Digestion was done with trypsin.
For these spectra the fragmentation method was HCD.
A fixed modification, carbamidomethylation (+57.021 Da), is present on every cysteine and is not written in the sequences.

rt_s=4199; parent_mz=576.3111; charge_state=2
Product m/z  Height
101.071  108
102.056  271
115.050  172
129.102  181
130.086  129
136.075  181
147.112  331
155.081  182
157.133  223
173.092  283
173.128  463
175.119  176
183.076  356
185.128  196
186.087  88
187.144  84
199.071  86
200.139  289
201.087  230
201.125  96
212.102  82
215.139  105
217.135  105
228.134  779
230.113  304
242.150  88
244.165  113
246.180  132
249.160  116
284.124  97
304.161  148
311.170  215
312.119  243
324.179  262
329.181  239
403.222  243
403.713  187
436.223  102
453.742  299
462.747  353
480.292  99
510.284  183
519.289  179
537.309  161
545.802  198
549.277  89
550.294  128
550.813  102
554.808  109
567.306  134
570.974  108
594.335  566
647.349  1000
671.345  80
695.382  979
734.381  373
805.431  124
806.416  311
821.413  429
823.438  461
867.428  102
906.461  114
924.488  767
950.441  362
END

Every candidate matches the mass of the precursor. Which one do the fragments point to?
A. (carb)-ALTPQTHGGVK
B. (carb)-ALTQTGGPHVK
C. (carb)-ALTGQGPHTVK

(carb)-ALTQTGGPHVK, candidate B. How many b and y ions does each candidate match? 9 for A, 13 for B and 9 for C.

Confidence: confident, 99%
Fragment matches: 101.071 immonium Q; 115.050 b1; 129.102 y1-H2O; 130.086 y1-NH3; 147.112 y1; 155.081 internal GP; 187.144 internal LT-CO; 200.139 a2; 212.102 internal GGP; 215.139 internal LT; 228.134 b2; 230.113 internal TQ; 246.180 y2; 311.170 b3-H2O; 329.181 b3; 403.222 y8-H2O^2; 403.713 y8-NH3^2; 453.742 y9-H2O^2; 462.747 y9^2; 480.292 y4; 510.284 y10-H2O^2; 519.289 y10^2; 537.309 y5; 567.306 p-H2O^2; 594.335 y6; 695.382 y7; 805.431 y8-H2O; 806.416 y8-NH3; 823.438 y8; 924.488 y9